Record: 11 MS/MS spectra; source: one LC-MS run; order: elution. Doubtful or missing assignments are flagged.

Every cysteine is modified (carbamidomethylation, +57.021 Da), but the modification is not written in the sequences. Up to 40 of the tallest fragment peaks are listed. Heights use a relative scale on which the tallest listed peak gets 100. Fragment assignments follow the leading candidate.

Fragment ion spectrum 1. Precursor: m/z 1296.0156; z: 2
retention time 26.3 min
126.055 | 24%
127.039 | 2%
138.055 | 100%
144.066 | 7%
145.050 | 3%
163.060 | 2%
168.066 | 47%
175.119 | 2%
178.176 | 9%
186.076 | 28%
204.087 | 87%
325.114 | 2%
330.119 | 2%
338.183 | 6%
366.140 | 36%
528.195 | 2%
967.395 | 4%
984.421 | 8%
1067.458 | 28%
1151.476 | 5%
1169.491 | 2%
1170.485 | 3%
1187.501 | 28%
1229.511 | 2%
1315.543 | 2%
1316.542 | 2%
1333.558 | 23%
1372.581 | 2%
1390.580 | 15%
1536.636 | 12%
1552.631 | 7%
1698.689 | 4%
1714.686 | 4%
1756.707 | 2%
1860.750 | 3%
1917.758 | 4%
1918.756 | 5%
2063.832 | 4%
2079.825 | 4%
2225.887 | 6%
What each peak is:
ion	m/z
y1	175.12
y2	338.18
HexNAc fragment oxonium	138.06
HexNAc fragment oxonium	144.07
HexNAc-2H2O oxonium	168.07
HexNAc-H2O oxonium	186.08
HexNAc oxonium	204.09
HexHexNAc oxonium	366.14
Hex2HexNAc oxonium	528.20
Y0	984.42
Y1	1187.50
Y1+Fuc	1333.56
Y2	1390.58
Y2+Fuc	1536.64
Y3	1552.63
Y4	1714.69
Call: N[Glycan:HexNAc4Hex4Fuc1]ASNMEYR, 0.90
Explained intensity: 77%
Residues whose order the peaks leave open: N1-E6

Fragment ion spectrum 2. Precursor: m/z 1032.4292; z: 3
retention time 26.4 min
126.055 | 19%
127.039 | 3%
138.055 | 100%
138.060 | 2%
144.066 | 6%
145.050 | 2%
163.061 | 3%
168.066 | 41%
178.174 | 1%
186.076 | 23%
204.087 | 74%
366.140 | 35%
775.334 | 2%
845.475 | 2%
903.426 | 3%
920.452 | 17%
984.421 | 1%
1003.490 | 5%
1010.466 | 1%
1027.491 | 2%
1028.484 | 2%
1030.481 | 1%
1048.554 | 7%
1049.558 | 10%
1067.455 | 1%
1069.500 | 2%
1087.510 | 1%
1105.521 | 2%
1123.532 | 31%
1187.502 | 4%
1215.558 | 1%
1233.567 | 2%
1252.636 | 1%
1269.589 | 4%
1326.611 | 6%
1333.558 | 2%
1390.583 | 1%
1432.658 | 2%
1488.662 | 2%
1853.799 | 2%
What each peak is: nothing assigned
Call: no confident match

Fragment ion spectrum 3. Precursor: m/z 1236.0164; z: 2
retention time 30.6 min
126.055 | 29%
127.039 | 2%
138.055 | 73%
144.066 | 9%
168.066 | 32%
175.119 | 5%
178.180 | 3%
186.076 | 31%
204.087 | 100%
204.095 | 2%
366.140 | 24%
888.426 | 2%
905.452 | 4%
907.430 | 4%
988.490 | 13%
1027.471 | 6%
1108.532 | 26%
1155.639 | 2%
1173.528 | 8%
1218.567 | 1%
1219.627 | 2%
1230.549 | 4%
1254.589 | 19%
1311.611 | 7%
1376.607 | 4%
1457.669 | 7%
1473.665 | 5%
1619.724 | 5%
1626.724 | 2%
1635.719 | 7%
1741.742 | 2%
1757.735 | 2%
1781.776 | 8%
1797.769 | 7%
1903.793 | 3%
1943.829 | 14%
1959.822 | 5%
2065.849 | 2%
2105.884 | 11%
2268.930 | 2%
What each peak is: nothing assigned
Call: no peptide assigned

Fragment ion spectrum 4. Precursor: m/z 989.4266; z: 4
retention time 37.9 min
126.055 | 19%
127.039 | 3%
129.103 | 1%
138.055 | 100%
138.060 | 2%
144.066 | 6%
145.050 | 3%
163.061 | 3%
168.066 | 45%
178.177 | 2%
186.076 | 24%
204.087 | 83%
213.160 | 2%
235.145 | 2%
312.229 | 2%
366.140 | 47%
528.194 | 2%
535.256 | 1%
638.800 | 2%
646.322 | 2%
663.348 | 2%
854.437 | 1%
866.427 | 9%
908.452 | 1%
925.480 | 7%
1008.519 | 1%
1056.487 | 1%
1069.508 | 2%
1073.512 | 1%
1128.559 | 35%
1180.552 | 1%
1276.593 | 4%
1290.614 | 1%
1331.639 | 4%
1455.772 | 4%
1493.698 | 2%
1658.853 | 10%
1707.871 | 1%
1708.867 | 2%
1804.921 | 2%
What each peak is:
ion	m/z
y10	1073.51
b2	213.16
b3	312.23
y1-18	129.10
y10-17	1056.49
HexNAc fragment oxonium	138.06
HexNAc fragment oxonium	144.07
HexNAc-2H2O oxonium	168.07
HexNAc-H2O oxonium	186.08
HexNAc oxonium	204.09
HexHexNAc oxonium	366.14
Hex2HexNAc oxonium	528.19
Y0	1455.77
Y1	1658.85
Y1+Fuc	1804.92
Call: VLVAPPSEEAN[Glycan:HexNAc6Hex7Fuc1]TTK, 0.90
Explained intensity: 75%
From protein: Excitatory amino acid transporter 2 (Slc1a2, P43006)
Protein's organism: Mus musculus
Residues whose order the peaks leave open: V1-L2, P5-K14

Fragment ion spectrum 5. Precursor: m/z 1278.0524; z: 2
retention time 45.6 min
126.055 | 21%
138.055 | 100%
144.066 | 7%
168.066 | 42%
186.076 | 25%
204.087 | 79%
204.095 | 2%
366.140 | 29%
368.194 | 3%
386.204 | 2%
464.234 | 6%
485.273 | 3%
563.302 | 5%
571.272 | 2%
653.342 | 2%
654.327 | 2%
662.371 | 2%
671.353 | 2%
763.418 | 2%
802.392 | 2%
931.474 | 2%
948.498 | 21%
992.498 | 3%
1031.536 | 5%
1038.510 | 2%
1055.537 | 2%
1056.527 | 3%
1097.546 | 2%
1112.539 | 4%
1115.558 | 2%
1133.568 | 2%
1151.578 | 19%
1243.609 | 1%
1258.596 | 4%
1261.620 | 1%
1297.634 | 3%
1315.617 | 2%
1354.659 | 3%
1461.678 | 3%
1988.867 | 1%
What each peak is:
ion	m/z
y3	464.23
y4	563.30
y5	662.37
y6	763.42
b4	386.20
b5	485.27
b6	671.35
b7	802.39
b4-18	368.19
b6-18	653.34
b6-17	654.33
HexNAc fragment oxonium	138.06
HexNAc fragment oxonium	144.07
HexNAc-2H2O oxonium	168.07
HexNAc-H2O oxonium	186.08
HexNAc oxonium	204.09
HexHexNAc oxonium	366.14
Y0	948.50
Y1	1151.58
Y1+Fuc	1297.63
Y2	1354.66
Call: N[Glycan:HexNAc4Hex4Fuc1]ATVVWMK, 0.90
Explained intensity: 85%
Residues whose order the peaks leave open: N1-A2

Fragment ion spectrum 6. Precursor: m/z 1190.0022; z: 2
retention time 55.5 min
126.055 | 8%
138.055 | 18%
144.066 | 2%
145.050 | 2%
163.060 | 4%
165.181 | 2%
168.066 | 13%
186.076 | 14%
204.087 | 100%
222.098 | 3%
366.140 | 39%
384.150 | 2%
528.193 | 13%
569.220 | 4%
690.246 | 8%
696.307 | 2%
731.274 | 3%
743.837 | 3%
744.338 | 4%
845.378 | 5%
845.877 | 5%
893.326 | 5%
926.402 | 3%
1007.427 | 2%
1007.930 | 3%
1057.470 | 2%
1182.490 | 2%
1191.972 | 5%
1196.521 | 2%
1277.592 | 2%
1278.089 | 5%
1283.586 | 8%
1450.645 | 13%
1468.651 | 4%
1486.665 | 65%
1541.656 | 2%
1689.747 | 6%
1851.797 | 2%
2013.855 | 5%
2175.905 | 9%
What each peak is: nothing assigned
Call: unknown

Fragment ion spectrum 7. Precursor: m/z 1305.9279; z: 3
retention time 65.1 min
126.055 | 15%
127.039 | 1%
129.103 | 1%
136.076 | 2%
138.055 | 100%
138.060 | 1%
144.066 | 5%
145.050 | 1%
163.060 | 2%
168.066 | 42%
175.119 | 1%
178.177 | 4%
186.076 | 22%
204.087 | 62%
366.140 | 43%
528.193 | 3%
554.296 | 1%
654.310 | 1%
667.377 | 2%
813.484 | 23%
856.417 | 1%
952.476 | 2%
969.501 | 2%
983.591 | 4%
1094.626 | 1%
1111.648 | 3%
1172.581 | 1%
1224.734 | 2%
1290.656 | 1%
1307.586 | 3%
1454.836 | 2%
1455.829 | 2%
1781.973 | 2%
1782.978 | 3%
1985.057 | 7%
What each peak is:
ion	m/z
y9	813.48
y11	983.59
y12	1111.65
y13	1224.73
y15	1454.84
b8	856.42
b9	969.50
y1-18	129.10
y12-17	1094.63
b6-17	654.31
b9-17	952.48
HexNAc fragment oxonium	138.06
HexNAc fragment oxonium	144.07
HexNAc-2H2O oxonium	168.07
HexNAc-H2O oxonium	186.08
HexNAc oxonium	204.09
HexHexNAc oxonium	366.14
Hex2HexNAc oxonium	528.19
Y0	1781.97
Y1	1985.06
y15 13C	1455.83
Y0 13C	1782.98
Call: NNVTEIQGIPGAASGLIK carrying about 2134 Da of N-glycan of unsettled composition, 0.90

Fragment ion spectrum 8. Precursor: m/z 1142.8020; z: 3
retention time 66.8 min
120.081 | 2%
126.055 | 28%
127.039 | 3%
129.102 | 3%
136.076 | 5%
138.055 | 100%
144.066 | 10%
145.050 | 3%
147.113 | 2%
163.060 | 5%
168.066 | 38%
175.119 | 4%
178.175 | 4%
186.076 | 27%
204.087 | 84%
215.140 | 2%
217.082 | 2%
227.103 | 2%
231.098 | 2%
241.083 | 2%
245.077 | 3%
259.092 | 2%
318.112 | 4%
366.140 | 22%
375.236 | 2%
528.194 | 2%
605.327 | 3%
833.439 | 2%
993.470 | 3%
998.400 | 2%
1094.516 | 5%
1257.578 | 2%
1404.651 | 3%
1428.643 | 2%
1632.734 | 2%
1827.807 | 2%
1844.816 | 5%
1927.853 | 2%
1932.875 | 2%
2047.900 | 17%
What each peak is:
ion	m/z
y1	175.12
y3	375.24
y5	605.33
y7	833.44
y8	993.47
y9	1094.52
y10	1257.58
y12	1428.64
b3	318.11
HexNAc fragment oxonium	138.06
HexNAc fragment oxonium	144.07
HexNAc-2H2O oxonium	168.07
HexNAc-H2O oxonium	186.08
HexNAc oxonium	204.09
HexHexNAc oxonium	366.14
Hex2HexNAc oxonium	528.19
Y0	1844.82
Y1	2047.90
int. TE	231.10
immonium Y	136.08
Call: DAMVGN[Glycan:HexNAc3Hex6]YTCEVTELSR, 0.90
Explained intensity: 82%
From protein: Leukocyte surface antigen CD47 (Cd47, Q61735)
Protein's organism: Mus musculus
Residues whose order the peaks leave open: D1-M3, G5-N6, E10-V11, T12-E13, L14-S15

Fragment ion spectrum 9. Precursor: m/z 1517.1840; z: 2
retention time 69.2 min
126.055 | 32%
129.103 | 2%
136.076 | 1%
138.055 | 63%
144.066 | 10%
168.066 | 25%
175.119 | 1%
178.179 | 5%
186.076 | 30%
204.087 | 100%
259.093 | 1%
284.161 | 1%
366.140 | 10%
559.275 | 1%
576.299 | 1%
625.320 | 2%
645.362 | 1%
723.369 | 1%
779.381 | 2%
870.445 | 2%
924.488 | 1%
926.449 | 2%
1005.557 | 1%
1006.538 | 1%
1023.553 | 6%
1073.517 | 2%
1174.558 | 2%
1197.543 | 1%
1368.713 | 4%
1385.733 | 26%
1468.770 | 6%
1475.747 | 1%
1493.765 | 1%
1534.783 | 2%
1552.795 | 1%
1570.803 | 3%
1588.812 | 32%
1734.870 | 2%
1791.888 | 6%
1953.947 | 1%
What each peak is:
ion	m/z
y5	576.30
y6	723.37
y7	870.45
b8	924.49
b9	1023.55
y1-18	129.10
y5-17	559.28
b3-18	284.16
b6-18	645.36
b9-18	1005.56
b9-17	1006.54
HexNAc fragment oxonium	138.06
HexNAc fragment oxonium	144.07
HexNAc-2H2O oxonium	168.07
HexNAc-H2O oxonium	186.08
HexNAc oxonium	204.09
HexHexNAc oxonium	366.14
Y0	1385.73
Y1	1588.81
Y1+Fuc	1734.87
Y2	1791.89
Y3	1953.95
Call: LSTLTFFN[Glycan:HexNAc5Hex3Fuc1]VSEK, 0.90
Explained intensity: 82%
Residues whose order the peaks leave open: L1-T5, S10-K12

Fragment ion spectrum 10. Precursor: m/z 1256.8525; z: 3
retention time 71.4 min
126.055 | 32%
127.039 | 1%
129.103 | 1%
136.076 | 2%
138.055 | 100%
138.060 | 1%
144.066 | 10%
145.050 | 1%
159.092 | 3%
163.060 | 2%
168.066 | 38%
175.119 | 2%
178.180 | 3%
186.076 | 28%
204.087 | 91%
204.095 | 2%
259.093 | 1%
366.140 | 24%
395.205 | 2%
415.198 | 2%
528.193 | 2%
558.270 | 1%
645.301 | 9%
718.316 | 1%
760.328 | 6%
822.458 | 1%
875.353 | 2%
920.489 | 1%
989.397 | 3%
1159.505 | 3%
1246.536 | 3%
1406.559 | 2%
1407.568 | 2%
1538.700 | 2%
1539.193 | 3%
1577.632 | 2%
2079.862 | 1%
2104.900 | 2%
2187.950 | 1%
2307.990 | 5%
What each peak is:
ion	m/z
y1	175.12
y3	395.21
y4	558.27
y5	645.30
y6	760.33
y7	875.35
y8	989.40
y10	1159.51
y11	1246.54
y12	1406.56
y14	1577.63
b3	415.20
HexNAc fragment oxonium	138.06
HexNAc fragment oxonium	144.07
HexNAc-2H2O oxonium	168.07
HexNAc-H2O oxonium	186.08
HexNAc oxonium	204.09
HexHexNAc oxonium	366.14
Hex2HexNAc oxonium	528.19
Y0	2104.90
Y1	2307.99
immonium Y	136.08
immonium W	159.09
y12 13C	1407.57
Call: LDWLGNCSGLNDDSYGYR carrying about 1664 Da of N-glycan of unsettled composition, 0.90

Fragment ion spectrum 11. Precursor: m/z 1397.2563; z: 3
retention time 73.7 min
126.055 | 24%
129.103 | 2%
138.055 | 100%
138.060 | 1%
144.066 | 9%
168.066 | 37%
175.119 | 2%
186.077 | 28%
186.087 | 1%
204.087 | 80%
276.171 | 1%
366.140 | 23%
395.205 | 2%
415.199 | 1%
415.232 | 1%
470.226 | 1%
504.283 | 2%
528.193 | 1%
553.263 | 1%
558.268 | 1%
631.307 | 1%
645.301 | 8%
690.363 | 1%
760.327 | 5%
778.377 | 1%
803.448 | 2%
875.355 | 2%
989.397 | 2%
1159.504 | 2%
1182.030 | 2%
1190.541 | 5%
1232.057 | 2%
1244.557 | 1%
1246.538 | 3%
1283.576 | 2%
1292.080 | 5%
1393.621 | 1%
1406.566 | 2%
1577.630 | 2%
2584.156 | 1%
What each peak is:
ion	m/z
y1	175.12
y3	395.21
y4	558.27
y5	645.30
y6	760.33
y7	875.36
y8	989.40
y10	1159.50
y11	1246.54
y12	1406.57
y14	1577.63
b2	276.17
b4	504.28
b5	690.36
b6	803.45
HexNAc fragment oxonium	138.06
HexNAc fragment oxonium	144.07
HexNAc-2H2O oxonium	168.07
HexNAc-H2O oxonium	186.08
HexNAc oxonium	204.09
HexHexNAc oxonium	366.14
Hex2HexNAc oxonium	528.19
Y0(2+)	1190.54
Y1(2+)	1292.08
Y2(2+)	1393.62
int. LDW	415.20
Call: FKLDWLGNCSGLNDDSYGYR plus an N-glycan near 1810 Da; its composition is open, 0.90

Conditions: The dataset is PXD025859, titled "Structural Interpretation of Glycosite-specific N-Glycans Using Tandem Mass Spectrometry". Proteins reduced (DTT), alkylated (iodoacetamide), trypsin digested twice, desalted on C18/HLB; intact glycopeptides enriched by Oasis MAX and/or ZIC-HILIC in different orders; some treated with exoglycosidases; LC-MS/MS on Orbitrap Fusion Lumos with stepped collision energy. The sample: organism: Mus musculus; material: brain; treatment: sialidase. The protease here was trypsin. Precursors were fragmented using HCD; instrument: Orbitrap Fusion Lumos.